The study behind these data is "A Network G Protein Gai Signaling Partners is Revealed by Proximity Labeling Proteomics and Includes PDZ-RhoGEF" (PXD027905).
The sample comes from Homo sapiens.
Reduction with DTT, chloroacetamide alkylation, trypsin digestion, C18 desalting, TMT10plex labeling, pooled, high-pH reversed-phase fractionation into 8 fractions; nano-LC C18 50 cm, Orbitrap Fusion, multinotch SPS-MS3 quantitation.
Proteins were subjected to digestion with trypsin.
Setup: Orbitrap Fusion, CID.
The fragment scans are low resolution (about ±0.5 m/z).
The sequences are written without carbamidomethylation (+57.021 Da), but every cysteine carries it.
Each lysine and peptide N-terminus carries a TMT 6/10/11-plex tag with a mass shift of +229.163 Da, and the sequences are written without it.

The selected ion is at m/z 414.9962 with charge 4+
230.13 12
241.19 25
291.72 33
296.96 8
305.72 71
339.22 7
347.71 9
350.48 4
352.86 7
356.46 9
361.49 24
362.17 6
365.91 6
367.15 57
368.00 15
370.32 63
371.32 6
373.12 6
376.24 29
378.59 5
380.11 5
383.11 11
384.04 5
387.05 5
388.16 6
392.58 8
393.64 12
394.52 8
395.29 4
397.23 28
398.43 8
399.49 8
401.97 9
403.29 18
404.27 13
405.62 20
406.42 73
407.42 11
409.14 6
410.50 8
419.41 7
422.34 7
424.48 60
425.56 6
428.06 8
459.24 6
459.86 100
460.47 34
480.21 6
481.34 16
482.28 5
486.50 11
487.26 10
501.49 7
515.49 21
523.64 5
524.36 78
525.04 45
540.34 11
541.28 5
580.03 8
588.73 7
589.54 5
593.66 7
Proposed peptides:
1. HNEEANKK - 0.99
Matched intensity: 48%
Source protein: Chromosome alignment-maintaining phosphoprotein 1 (CHAMP1, Q96JM3)
Peak identities:
459.86 y4++
524.36 y5++
305.72 b3++
370.32 b4++
424.48 y3++
367.15 b1
376.24 y1
241.19 b2++
405.62 b5++
481.34 b2
368.00 b1 iso1
339.22 a1
482.28 b2 iso1